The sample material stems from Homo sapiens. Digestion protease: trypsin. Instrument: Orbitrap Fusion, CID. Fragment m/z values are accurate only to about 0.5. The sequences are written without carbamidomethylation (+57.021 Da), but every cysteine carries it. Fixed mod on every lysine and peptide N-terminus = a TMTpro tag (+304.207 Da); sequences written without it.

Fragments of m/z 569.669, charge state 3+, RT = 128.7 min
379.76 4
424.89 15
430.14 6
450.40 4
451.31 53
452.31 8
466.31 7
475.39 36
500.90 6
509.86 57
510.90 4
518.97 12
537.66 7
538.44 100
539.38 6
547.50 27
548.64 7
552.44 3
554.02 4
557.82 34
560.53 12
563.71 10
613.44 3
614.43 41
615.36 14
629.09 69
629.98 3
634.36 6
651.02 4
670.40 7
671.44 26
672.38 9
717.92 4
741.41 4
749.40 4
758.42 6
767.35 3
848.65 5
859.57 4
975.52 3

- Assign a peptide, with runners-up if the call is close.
  SLLMVTSGYK 99%

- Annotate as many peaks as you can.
  379.76 → y(4)²⁺
424.89 → b(5)²⁺
451.31 → y(1)
452.31 → y(1) isotope
475.39 → b(6)²⁺
509.86 → b(7)-H2O²⁺
518.97 → b(7)²⁺
538.44 → b(8)-H2O²⁺
547.50 → b(8)²⁺
563.71 → precursor-H2O³⁺
614.43 → y(2)
615.36 → y(2) isotope
629.09 → b(9)²⁺
671.44 → y(3)
672.38 → y(3) isotope
741.41 → y(4)-NH3
749.40 → b(4)
758.42 → y(4)
848.65 → b(5)
859.57 → y(5)

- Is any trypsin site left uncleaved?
  None.

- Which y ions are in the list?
  y1, y2, y3, y4 and y5.

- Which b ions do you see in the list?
  b4, b5, b6, b7, b8 and b9.